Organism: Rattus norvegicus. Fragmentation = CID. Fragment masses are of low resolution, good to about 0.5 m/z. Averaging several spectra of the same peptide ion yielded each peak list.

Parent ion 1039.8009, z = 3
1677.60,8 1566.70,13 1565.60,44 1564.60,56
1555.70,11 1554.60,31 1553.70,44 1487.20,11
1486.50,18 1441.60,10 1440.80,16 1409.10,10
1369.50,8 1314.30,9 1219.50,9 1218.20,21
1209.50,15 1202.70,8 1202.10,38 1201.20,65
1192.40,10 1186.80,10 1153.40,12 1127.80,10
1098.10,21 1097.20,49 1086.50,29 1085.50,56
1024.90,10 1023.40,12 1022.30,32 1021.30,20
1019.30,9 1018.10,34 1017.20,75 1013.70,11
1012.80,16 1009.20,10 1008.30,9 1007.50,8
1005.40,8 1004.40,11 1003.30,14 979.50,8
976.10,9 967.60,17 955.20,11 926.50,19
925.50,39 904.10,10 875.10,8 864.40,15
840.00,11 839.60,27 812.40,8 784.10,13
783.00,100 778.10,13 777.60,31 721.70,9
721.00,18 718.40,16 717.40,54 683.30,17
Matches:
#1 HGFELVELC(+57.02)PEELPEEDDDFPESTGVK (prob. 0.99)
Calculated mass: 3116.3808 Da; Bonds covered: 12 of 26; Protein match: Alpha- and gamma-adaptin-binding protein p34 (Aagab, Q9R0Z7); Position in protein: 134-160; Residues the ladder does not order: H1-V6, P10-E11, P14-E16, P21-E22, S23-K27
Peak identities:
1677.60,8[y15] 1566.70,13[none] 1565.60,44[y14 M+1] 1564.60,56[y14]
1555.70,11[none] 1554.60,31[b13 M+1] 1553.70,44[b13] 1487.20,11[none]
1486.50,18[none] 1441.60,10[none] 1440.80,16[none] 1409.10,10[none]
1369.50,8[none] 1314.30,9[b22(2+)] 1219.50,9[none] 1218.20,21[y21(2+)]
1209.50,15[y11] 1202.70,8[none] 1202.10,38[none] 1201.20,65[b20(2+)]
1192.40,10[none] 1186.80,10[none] 1153.40,12[y20(2+)] 1127.80,10[b19(2+)]
1098.10,21[none] 1097.20,49[y19(2+)] 1086.50,29[b9 M+1] 1085.50,56[b9]
1024.90,10[none] 1023.40,12[none] 1022.30,32[none] 1021.30,20[none]
1019.30,9[none] 1018.10,34[none] 1017.20,75[y18(2+)] 1013.70,11[none]
1012.80,16[none] 1009.20,10[none] 1008.30,9[none] 1007.50,8[none]
1005.40,8[none] 1004.40,11[none] 1003.30,14[none] 979.50,8[y9]
976.10,9[none] 967.60,17[none] 955.20,11[b16(2+)] 926.50,19[b8 M+1]
925.50,39[b8] 904.10,10[y16(2+)] 875.10,8[none] 864.40,15[y8]
840.00,11[none] 839.60,27[y15(2+)] 812.40,8[b7] 784.10,13[none]
783.00,100[y14(2+)] 778.10,13[none] 777.60,31[b13(2+)] 721.70,9[none]
721.00,18[b12(2+)] 718.40,16[y7 M+1] 717.40,54[y7] 683.30,17[b6]